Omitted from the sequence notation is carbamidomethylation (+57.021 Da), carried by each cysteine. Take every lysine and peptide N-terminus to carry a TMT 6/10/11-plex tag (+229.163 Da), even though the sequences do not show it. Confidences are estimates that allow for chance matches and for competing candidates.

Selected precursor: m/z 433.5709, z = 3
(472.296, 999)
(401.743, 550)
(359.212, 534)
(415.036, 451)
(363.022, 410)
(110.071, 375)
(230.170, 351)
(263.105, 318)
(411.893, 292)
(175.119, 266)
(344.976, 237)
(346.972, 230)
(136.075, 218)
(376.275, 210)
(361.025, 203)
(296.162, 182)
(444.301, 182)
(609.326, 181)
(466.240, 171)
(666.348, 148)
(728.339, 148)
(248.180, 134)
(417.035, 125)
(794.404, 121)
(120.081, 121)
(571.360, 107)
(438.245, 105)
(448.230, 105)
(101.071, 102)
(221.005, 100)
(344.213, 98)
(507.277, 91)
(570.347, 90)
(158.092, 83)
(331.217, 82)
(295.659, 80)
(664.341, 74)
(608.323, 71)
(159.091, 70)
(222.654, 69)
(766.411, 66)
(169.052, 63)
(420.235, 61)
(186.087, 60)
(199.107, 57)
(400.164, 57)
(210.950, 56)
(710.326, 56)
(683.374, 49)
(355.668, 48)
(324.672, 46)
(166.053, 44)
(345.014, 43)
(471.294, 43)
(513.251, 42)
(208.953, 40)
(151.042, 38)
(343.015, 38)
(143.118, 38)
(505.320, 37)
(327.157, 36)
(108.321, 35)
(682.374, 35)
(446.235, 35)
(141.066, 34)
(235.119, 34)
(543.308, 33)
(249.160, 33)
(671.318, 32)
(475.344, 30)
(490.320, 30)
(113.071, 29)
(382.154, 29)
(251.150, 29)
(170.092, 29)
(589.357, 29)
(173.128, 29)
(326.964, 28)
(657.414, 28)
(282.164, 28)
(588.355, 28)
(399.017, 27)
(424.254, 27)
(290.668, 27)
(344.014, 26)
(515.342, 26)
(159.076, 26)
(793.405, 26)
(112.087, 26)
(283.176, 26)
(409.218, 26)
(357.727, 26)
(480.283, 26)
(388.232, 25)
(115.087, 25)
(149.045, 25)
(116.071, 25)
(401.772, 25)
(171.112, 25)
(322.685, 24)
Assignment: EIVGGTLHPM[+15.9949] [0.99]
Mass error: +0.4 ppm
Matched intensity: 34%
Backbone bonds with an ion: 8 of 9
Precursor neutral mass: 1297.691 Da
Specificity: one end was not made by the enzyme
Peaks accounted for: 110.071: H immonium | 166.053: y1+ | 199.107: y2-CH4SO+ | 230.170: tag ion | 263.105: y2+ | 327.157: y6-H2O++ | 331.217: a1+ | 355.668: y7-H2O++ | 359.212: b1+ | 382.154: y3-H2O+ | 400.164: y3+ | 409.218: int(GTLH) | 444.301: a2+ | 472.296: b2+ | 513.251: y4+ | 571.360: b3+ | 664.341: y7-CH4SO+ | 671.318: y6+ | 710.326: y7-H2O+ | 728.339: y7+

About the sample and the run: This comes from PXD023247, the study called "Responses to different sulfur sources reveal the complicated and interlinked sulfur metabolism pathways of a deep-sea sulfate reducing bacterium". This sample is of Oceanidesulfovibrio marinus origin. Experimental condition: run type: fraction series; strain: CS1; material: cells. Protein digestion was performed with trypsin. The instrument in this experiment was Q Exactive Plus; ions were fragmented by HCD.